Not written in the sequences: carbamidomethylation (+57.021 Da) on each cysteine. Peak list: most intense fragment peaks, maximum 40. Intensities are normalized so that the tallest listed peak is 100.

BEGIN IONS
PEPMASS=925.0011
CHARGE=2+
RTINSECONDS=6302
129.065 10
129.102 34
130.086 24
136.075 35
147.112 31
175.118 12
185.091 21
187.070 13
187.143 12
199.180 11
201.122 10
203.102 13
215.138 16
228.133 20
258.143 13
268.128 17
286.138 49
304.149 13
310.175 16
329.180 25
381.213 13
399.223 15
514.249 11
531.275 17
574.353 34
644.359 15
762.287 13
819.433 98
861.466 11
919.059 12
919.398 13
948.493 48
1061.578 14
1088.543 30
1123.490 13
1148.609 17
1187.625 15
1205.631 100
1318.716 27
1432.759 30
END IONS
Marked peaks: y1 = 147.112; y6 = 574.353; y9 = 861.466; y10 = 948.493; y11 = 1061.578; y12 = 1148.609; y13 = 1205.631; y14 = 1318.716; y15 = 1432.759; b2 = 203.102; b3 = 304.149; b5 = 531.275; b6 = 644.359; y1-H2O = 129.102; y1-NH3 = 130.086; y13-H2O = 1187.625; b2-H2O = 185.091; b3-H2O = 286.138; b4-H2O = 399.223; b5-NH3 = 514.249; AD internal = 187.070; TL-CO internal = 187.143; SI internal = 201.122; TL internal = 215.138; LN internal = 228.133; IGS internal = 258.143; TLN internal = 329.180
Candidate: TTTLNIGSISTADGSALVK, 99%
Modified residues: none
Molecular formula: C78H137N21O30
Error: +2.0 ppm
Matched intensity: 69%
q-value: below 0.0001
Source protein: Ribosomal RNA-processing protein 43 (EXOSC8, A0A671WR26)
Taxon: Sparus aurata

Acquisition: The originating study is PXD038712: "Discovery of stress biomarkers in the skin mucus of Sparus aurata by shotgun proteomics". Sampled organism(s): Sparus aurata. Recorded for this sample: material: skin mucus; treatment: hypoxia. The proteins had been digested by trypsin. Data were collected on Q Exactive.